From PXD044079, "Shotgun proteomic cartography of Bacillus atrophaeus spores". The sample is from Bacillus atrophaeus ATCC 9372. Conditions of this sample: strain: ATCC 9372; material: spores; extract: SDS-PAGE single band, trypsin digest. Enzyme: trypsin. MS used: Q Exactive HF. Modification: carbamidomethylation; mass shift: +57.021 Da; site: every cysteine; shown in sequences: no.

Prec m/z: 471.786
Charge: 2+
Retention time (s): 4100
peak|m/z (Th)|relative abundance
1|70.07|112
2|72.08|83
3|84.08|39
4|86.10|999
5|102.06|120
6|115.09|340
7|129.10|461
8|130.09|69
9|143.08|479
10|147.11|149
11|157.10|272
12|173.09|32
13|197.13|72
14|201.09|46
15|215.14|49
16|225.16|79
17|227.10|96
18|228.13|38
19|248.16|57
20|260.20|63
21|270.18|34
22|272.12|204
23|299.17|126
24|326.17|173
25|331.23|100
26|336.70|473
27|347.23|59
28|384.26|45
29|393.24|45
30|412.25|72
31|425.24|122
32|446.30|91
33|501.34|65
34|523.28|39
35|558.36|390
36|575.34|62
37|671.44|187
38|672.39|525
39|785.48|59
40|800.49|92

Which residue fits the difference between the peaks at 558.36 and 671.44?
The observed gap, 113.08, agrees with the residue mass of leucine or isoleucine (L/I), 113.08.

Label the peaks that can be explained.
Imm-K-NH3 (84.08), Imm-L/I (86.10), Imm-E (102.06), a2 (115.09), y1-H2O (129.10), y1-NH3 (130.09), b2 (143.08), y1 (147.11), internal-AE-CO (173.09), internal-AE (201.09), internal-LGG (228.13), y2 (260.20), b3 (272.12), internal-GGIA (299.17), y3 (331.23), y5 (501.34), y6 (558.36), y7 (671.44), y8 (800.49)

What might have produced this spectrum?
AAELGGIAIK
Match probability: 0.99
Next best: none close

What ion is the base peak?
m/z 86.10 represents Imm-L/I, namely the immonium ion of leucine or isoleucine.

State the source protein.
acetyl-CoA C-acetyltransferase (BATR1942_10390, A0ABM5LYN8), residues 26 to 35.

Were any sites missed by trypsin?
No missed cleavages.